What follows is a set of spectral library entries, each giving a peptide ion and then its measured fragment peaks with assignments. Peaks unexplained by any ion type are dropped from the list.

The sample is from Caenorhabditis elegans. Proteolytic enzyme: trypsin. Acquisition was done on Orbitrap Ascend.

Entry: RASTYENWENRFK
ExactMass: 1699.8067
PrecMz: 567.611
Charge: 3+
mz_array: [102.055,120.081,129.102,130.086,136.076,147.113,159.092,416.225,440.227,497.248,551.295,561.607,561.934,564.327,579.290,693.368,695.812,708.332,822.374,879.444]
intensity_array: [20,25,44,24,53,40,82,37,24,27,21,17,91,29,58,100,16,72,99,34]
ion: ["imm(E)","imm(F)","y1-H2O+","y1-NH3+","imm(Y)","y1+","imm(W)","b4+","y6++","y7++","a5+","p-H2O+++","p-NH3+++","y4+","b5+","y5+","b11-NH3++","b6+","b7+","y6+"]
Chance of being right: 99%

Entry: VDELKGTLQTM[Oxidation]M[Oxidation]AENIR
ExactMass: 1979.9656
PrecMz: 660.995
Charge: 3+
mz_array: [173.092,175.119,187.108,201.087,215.103,245.077,344.145,375.185,402.245,448.702,457.230,467.227,499.225,531.289,534.290,554.248,554.747,602.326,639.661,654.993,655.325,685.363,690.329,730.883,743.393,749.361,762.882,819.422,832.398,838.467,856.479,875.432,883.943,896.400,909.454,932.952,933.445,941.458,984.537,997.442,1067.569,1085.586]
intensity_array: [21,23,31,29,55,12,31,15,21,33,18,14,51,39,20,12,13,69,49,75,100,40,11,12,18,94,23,15,17,11,29,14,38,35,19,21,45,46,42,58,12,16]
ion: ["AE-CO internal","y1+","a2+","AE internal","b2+","DE internal","b3+","y6++","y3+","y7++","b4+","y8-CH4SO++","y8++","y4+","b10-H2O++","y9-H2O++","y9-NH3++","y5+","p-CH4SO+++","p-H2O+++","p-NH3+++","y6-CH4SO+","b12++","y13-CH4SO++","b7+","y6+","y13++","y14++","y7-CH4SO+","b8-H2O+","b8+","y15-NH3++","y15++","y7+","y16-CH4SO++","y16-NH3++","y8-CH4SO+","y16++","b9+","y8+","b10-H2O+","b10+"]
Chance of being right: 99%

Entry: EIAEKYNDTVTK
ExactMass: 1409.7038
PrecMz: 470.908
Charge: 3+
mz_array: [102.055,129.102,130.086,136.076,147.113,173.092,201.087,215.139,225.123,230.150,243.134,248.160,296.160,347.229,390.200,448.277,476.243,484.756,492.245,521.236,540.273,549.277,563.303,575.792,576.285,584.796,641.340,677.346,716.362,822.399,823.386,840.409,945.432,968.505]
intensity_array: [7,40,8,15,15,9,10,31,10,5,3,20,5,8,5,14,8,35,4,3,20,20,11,6,12,100,4,17,3,4,5,35,3,10]
ion: ["a1+","y1-H2O+","y1-NH3+","imm(Y)","y1+","AE-CO internal","AE internal","a2+","b2-H2O+","y2-H2O+","b2+","y2+","b3-H2O+","y3+","y10+++","y4+","y8-NH3++","y8++","AEKY internal","KYND internal","y9-H2O++","y9++","y5+","y10-H2O++","y10-NH3++","y10++","y11++","y6+","b6-H2O+","y7-H2O+","y7-NH3+","y7+","b8-H2O+","y8+"]
Chance of being right: 99%

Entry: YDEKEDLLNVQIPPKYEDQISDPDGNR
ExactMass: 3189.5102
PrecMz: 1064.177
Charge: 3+
mz_array: [136.076,279.098,323.208,346.183,408.140,536.236,558.263,560.762,610.296,615.317,665.276,673.292,730.340,760.321,780.305,817.378,856.896,857.395,865.902,873.407,893.388,922.442,928.468,971.480,984.434,986.472,1001.466,1006.471,1036.006,1058.510,1093.027,1095.529,1116.493,1120.518,1149.573,1206.110,1216.105,1219.587,1245.532,1263.625,1317.137,1328.147,1330.619,1347.644,1408.597,1423.179,1442.713,1443.711,1460.729,1633.750,1730.800]
intensity_array: [4,4,9,25,5,4,73,4,3,3,6,3,6,11,7,4,3,4,100,4,9,5,4,18,4,4,14,12,5,12,8,5,6,8,6,5,3,8,4,6,16,9,4,11,8,4,3,8,31,9,32]
ion: ["imm(Y)","b2+","PPK internal","y3+","b3+","b4+","y5+","b9++","b10++","PPKYE internal","b5+","y6+","PPKYED internal","y7+","b6+","y14++","y15-H2O++","y15-NH3++","y15++","y8+","b7+","y16++","y24+++","y25+++","y9-NH3+","y17++","y9+","b8+","y18++","p-NH3+++","y19++","b18++","y10+","b9+","y20++","y21++","b20++","b10+","y11+","y22++","b22++","y23++","b11-NH3+","b11+","y12+","b24++","b12-H2O+","b12-NH3+","b12+","y14+","y15+"]
Chance of being right: 99%

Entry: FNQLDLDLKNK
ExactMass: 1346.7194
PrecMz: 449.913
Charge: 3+
mz_array: [101.071,120.081,129.102,147.113,201.124,229.118,243.109,244.129,245.092,251.671,261.156,262.119,365.726,389.251,390.177,423.240,479.783,502.335,534.806,535.301,543.811,600.834,617.362,730.446,845.473,958.555]
intensity_array: [4,100,32,6,8,6,8,7,9,13,14,10,11,7,4,10,12,10,16,27,9,14,16,9,18,11]
ion: ["imm(Q)","imm(F)","y1-H2O+","y1+","LD-CO internal","LD internal","NQ internal","y2-NH3+","b2-NH3+","y4++","y2+","b2+","y6++","y3+","b3+","y7++","y8++","y4+","y9-H2O++","y9-NH3++","y9++","y10++","y5+","y6+","y7+","y8+"]
Chance of being right: 99%

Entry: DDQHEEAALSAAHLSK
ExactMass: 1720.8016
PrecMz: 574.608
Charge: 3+
mz_array: [102.055,110.071,129.102,130.086,147.113,157.133,173.129,185.129,201.124,234.145,313.685,347.229,357.201,367.172,413.154,413.743,448.673,484.289,505.215,548.731,555.326,568.601,568.934,625.221,626.362,682.352,695.382,713.393,754.263,825.300,826.476,878.327,896.337,1009.421]
intensity_array: [5,17,16,6,18,11,5,9,9,7,5,8,26,7,8,16,12,9,6,7,23,14,18,7,33,8,8,100,17,51,24,5,95,14]
ion: ["imm(E)","imm(H)","y1-H2O+","y1-NH3+","y1+","AL-CO internal","LS-CO internal","AL internal","LS internal","y2+","y6++","y3+","y7++","SAAH internal","b7++","y8++","b8++","y4+","b9++","b10++","y5+","p-H2O+++","p-NH3+++","b5+","y6+","y13++","y7-H2O+","y7+","b6+","b7+","y8+","b8-H2O+","b8+","b9+"]
Chance of being right: 99%